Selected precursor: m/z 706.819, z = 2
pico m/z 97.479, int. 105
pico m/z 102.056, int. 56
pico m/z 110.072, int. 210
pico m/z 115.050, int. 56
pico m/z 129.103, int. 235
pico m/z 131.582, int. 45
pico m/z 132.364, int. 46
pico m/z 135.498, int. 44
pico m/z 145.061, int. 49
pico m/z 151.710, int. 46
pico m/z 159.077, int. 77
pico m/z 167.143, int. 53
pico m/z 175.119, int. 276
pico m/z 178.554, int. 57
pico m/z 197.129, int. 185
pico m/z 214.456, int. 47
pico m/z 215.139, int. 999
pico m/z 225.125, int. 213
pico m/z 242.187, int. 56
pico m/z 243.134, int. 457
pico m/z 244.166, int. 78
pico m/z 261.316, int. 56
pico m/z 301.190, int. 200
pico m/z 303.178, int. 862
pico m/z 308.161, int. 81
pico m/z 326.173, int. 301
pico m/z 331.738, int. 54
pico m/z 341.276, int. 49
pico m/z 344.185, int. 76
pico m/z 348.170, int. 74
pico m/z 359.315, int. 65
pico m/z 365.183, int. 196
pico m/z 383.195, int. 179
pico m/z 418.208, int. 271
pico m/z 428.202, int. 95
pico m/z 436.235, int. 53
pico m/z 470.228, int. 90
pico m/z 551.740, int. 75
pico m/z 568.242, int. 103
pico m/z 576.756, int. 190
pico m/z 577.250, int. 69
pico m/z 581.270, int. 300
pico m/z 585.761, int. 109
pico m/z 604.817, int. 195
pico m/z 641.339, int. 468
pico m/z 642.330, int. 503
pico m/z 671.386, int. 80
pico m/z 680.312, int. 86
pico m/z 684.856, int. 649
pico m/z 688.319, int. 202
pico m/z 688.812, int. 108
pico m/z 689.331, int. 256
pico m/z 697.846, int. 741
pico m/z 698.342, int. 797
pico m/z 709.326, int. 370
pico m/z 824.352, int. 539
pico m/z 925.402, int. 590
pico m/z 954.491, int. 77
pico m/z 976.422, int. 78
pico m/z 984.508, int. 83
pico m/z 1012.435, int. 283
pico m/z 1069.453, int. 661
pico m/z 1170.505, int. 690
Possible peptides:
1) ELTGSTDQYDQR 0.99
Modified residues: none
Bond coverage: 10 of 11
Protein match: Zinc finger protein 888 (ZNF888, P0CJ79)
Residues: 117-128
Species: Homo sapiens
Precursor neutral mass: 1411.623 Da
Order taken from the database: E1-L2
Fragment ions:
m/z 175.119: y1 +R
m/z 303.178: y2 +Q
m/z 418.208: y3 +D
m/z 581.270: y4 +Y
m/z 709.326: y5 +Q
m/z 824.352: y6 +D
m/z 925.402: y7 +T
m/z 1012.435: y8 +S
m/z 1069.453: y9 +G
m/z 1170.505: y10 +T
m/z 585.761: y10^2
m/z 243.134: b2 +EL
m/z 344.185: b3 +T
m/z 576.756: y10-H2O^2
m/z 577.250: y10-NH3^2
m/z 225.125: b2-H2O
m/z 326.173: b3-H2O
m/z 383.195: b4-H2O
m/z 470.228: b5-H2O
m/z 102.056: a1
m/z 215.139: a2
m/z 145.061: GS internal
m/z 159.077: TG internal

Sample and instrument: The material is from Homo sapiens. Conditions of this sample: strain: U2OS; treatment: untreated; time: 0 h; extract: His10-SUMO-2 conjugate purification (denaturing). The proteins had been digested by trypsin. The method of fragmentation was HCD.